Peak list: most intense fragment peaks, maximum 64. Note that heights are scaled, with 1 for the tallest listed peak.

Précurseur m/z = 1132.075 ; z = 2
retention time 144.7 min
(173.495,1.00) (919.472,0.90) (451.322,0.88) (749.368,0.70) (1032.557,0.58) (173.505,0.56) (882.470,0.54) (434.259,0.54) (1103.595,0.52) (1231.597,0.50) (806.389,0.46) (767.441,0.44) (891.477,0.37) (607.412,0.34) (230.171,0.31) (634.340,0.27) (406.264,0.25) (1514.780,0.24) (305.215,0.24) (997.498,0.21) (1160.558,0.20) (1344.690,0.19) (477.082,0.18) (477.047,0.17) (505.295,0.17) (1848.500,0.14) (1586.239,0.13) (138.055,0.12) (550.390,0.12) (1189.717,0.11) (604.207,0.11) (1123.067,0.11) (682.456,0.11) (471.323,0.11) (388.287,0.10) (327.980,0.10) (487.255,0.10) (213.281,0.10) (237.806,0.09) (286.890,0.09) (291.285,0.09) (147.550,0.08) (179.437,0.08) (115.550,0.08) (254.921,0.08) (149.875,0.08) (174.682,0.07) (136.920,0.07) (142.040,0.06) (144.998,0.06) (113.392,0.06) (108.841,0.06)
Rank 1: [+304.2071]-EAEDGIIAYDDC[+57.0215]GVK[+304.2071] (confidence 0.99)
Calculated mass: 2262.1335 Da; Intensity explained: 66%; Bonds covered: 14 of 14; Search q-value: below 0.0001; From protein: Cold shock domain-containing protein E1 (Csde1, Q91W50); Taxon: Mus musculus
Marked peaks:
(173.495,1.00)[?] (919.472,0.90)[b6] (451.322,0.88)[y1] (749.368,0.70)[b4] (1032.557,0.58)[b7] (173.505,0.56)[?] (882.470,0.54)[y5] (434.259,0.54)[b1] (1103.595,0.52)[b8] (1231.597,0.50)[y8] (806.389,0.46)[b5] (767.441,0.44)[y4] (891.477,0.37)[a6] (607.412,0.34)[y3] (230.171,0.31)[?] (634.340,0.27)[b3] (406.264,0.25)[a1] (1514.780,0.24)[y11] (305.215,0.24)[cleaved tag] (997.498,0.21)[y6] (1160.558,0.20)[y7] (1344.690,0.19)[y9] (477.082,0.18)[?] (477.047,0.17)[?] (505.295,0.17)[b2] (1848.500,0.14)[?] (1586.239,0.13)[?] (138.055,0.12)[?] (550.390,0.12)[y2] (1189.717,0.11)[?] (604.207,0.11)[?] (1123.067,0.11)[p-H2O++] (682.456,0.11)[?] (471.323,0.11)[?] (388.287,0.10)[?] (327.980,0.10)[?] (487.255,0.10)[?] (213.281,0.10)[?] (237.806,0.09)[?] (286.890,0.09)[?] (291.285,0.09)[?] (147.550,0.08)[?] (179.437,0.08)[?] (115.550,0.08)[?] (254.921,0.08)[?] (149.875,0.08)[?] (174.682,0.07)[?] (136.920,0.07)[?] (142.040,0.06)[?] (144.998,0.06)[?] (113.392,0.06)[?] (108.841,0.06)[?]

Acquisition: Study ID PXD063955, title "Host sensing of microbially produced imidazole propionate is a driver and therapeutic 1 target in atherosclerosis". The origin of the sample is Mus musculus. Digestion was done with trypsin. MS/MS on Orbitrap Fusion, fragmentation by HCD.